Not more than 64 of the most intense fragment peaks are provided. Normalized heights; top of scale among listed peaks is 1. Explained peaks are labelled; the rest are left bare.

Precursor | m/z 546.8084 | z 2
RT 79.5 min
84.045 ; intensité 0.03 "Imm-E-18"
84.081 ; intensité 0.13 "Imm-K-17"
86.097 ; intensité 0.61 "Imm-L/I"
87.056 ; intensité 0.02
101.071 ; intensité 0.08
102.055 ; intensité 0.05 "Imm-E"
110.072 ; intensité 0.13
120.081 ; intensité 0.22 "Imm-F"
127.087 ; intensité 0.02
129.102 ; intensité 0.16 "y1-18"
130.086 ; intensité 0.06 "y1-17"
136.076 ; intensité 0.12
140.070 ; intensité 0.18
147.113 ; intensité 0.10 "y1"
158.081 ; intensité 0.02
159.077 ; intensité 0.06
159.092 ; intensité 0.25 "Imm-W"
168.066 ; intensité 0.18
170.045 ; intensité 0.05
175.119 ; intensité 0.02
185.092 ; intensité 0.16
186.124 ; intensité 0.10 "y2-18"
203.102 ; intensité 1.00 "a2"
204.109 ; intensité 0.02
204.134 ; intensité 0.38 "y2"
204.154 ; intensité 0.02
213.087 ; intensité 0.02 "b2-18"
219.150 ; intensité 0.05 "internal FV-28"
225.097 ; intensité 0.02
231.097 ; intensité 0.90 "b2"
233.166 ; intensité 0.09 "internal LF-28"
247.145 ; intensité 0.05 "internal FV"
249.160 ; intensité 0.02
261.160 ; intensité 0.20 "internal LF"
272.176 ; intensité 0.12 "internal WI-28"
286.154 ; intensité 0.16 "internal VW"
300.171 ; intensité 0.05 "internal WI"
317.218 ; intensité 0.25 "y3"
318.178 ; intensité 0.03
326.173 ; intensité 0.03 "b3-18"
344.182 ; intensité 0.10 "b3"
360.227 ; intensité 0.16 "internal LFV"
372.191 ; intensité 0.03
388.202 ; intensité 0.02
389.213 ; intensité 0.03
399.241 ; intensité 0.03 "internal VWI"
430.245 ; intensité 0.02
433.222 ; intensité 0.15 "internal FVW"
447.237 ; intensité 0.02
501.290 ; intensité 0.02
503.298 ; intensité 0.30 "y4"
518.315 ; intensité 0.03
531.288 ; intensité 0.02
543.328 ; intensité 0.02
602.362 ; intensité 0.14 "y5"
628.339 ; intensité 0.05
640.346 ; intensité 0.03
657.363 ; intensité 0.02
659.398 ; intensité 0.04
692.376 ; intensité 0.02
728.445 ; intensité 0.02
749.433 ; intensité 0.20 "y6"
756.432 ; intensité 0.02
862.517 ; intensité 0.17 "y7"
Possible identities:
- TELFVWIGK: 99%
Calculated mass: 1091.6015 Da
Mass error: +0.7 ppm
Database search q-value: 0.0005
Order not fixed by the main ion series: T1-E2

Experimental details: The sample originates from Dreissena polymorpha. The enzyme used for digestion was trypsin. The instrument used was Q Exactive HF.